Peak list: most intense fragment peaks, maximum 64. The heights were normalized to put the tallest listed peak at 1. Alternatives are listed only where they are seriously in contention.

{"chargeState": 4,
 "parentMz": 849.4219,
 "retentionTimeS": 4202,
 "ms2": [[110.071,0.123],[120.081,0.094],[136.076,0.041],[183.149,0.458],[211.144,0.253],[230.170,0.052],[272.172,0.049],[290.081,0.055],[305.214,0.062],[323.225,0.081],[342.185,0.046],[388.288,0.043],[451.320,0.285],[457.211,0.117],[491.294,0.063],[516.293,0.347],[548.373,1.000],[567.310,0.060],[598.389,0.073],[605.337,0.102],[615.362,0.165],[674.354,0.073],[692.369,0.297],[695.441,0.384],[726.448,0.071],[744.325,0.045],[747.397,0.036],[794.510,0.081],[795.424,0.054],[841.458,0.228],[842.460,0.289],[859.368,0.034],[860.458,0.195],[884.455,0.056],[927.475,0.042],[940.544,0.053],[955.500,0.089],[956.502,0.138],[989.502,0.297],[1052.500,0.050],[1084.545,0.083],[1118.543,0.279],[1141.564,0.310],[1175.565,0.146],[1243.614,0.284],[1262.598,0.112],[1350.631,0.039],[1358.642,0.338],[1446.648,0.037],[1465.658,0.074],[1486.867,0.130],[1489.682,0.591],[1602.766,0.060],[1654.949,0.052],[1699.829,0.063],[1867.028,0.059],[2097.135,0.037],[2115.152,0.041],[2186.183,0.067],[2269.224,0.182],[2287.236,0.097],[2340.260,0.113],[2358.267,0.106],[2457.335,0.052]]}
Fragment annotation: 451.320 is y1 +K(+304.21), 567.310 is b2 +(+304.21)-FD, 1350.631 is b10, 1867.028 is y14-H2O, 110.071 is Imm-H, 120.081 is Imm-F, 136.076 is Imm-Y, 305.214 is whole tag
Plausible peptides:
1. (+304.21)-FDPEANADDAC(+57.02)TYHPGVPVFHDALK(+304.21)	low
Measured neutral mass: 3393.658 Da

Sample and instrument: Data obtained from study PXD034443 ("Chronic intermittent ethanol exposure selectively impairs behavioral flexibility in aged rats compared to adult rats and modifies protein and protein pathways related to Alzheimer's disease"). This one is from Rattus norvegicus. Experimental condition: material: hippocampus; time: young adult (8 weeks old at start); tmt mix: ethanol gavage and water gavage rats; fraction: 21. Protein cleavage by trypsin. Data were collected on Q Exactive HF.